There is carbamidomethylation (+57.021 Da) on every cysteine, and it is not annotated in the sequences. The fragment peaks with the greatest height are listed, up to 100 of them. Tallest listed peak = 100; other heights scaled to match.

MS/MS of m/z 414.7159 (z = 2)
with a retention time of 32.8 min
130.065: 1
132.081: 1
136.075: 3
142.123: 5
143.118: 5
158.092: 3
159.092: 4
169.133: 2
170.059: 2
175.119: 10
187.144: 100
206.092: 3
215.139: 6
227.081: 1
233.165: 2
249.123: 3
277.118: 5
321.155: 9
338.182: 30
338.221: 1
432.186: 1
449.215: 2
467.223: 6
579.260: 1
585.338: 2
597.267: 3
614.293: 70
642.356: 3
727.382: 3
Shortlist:
1) TIHDNTK, probability 75%
Observed mass: 827.417 Da
Fragment ions:
y5 614.293
y6 +I 727.382
b2 +TI 215.139
b4 +HD 467.223
y5-NH3 597.267
b4-H2O 449.215
a2 187.144

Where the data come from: Biological source: Mus musculus. Enzyme: trypsin. Instrument and fragmentation method: Q Exactive, HCD.